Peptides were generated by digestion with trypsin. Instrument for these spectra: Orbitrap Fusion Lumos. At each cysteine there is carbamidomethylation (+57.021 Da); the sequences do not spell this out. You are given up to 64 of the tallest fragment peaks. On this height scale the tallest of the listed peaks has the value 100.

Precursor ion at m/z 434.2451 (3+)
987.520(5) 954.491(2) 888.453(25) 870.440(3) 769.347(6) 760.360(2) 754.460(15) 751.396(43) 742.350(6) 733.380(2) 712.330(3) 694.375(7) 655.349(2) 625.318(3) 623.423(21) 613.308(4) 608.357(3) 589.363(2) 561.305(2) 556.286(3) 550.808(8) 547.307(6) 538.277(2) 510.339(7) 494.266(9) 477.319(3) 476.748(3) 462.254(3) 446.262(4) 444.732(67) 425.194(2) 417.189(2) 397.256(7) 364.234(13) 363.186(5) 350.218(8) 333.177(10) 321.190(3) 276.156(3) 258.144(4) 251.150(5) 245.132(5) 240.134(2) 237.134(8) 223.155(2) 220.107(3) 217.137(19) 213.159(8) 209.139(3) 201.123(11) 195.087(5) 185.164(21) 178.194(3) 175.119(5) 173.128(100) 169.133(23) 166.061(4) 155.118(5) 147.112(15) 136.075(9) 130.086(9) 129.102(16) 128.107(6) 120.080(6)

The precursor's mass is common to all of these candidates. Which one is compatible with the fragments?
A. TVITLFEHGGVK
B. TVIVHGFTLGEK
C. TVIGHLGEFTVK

The answer is TVIVHGFTLGEK, option B. Matches (b and y ions) = 5 for A, 13 for B and 6 for C.

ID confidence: near certain, 99%
Ion assignments:
120.08 → F immonium
129.10 → y1-H2O
130.09 → y1-NH3
147.11 → y1
173.13 → a2
185.16 → internal-VI-CO
195.09 → internal-HG
201.12 → b2
209.14 → internal-VH-CO
213.16 → internal-VI
237.13 → internal-VH
258.14 → y2-H2O
276.16 → y2
333.18 → y3
350.22 → internal-IVH
444.73 → y8^2
446.26 → y4
494.27 → y9^2
547.31 → y5
550.81 → y10^2
694.38 → y6
733.38 → y7-H2O
751.40 → y7
870.44 → y8-H2O
888.45 → y8
987.52 → y9